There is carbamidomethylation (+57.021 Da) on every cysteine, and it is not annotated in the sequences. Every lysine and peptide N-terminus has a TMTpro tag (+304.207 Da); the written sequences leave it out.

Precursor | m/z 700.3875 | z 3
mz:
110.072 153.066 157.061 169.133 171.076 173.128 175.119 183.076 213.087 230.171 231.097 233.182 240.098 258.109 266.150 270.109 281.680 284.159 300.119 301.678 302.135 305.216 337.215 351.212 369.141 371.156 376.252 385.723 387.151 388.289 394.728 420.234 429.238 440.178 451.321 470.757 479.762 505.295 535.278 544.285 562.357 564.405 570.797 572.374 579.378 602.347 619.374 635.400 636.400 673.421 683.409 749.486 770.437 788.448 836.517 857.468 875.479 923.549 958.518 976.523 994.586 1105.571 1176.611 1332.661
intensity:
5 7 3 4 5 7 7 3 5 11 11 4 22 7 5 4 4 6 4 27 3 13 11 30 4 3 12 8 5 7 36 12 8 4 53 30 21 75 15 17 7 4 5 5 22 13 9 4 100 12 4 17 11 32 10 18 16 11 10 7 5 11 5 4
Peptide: AEPVSSTEASSLGQK
Confidence in the match: firm
Monoisotopic mass: 2098.1403 Da; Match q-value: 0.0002
Peaks accounted for: 636.40 y(3)+, 505.30 b(2)+, 451.32 y(1)+, 788.45 b(5)+, 579.38 y(2)+, 857.47 b(6)-H2O+, 749.49 y(4)+, 875.48 b(6)+, 305.22 tag ion, 602.35 b(3)+, 376.25 b(1)+, 770.44 b(5)-H2O+, 231.10 internal-TE, 923.55 y(6)+, 1105.57 b(8)+, 958.52 b(7)-H2O+, 836.52 y(5)+, 619.37 y(3)-NH3+, 976.52 b(7)+, 562.36 y(2)-NH3+, 284.16 internal-PVS, 213.09 internal-TE-H2O, 994.59 y(7)+, 1176.61 b(9)+, 266.15 internal-PVS-H2O, 1332.66 b(11)-H2O+, 281.68 y(2)-NH3++, 683.41 b(4)-H2O+, 302.14 internal-TEA

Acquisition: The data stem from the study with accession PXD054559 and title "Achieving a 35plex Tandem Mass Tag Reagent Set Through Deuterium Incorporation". Biological source: Homo sapiens. Experimental condition: material: cells. Enzymatic digestion was performed using trypsin. Fragmentation mode: HCD.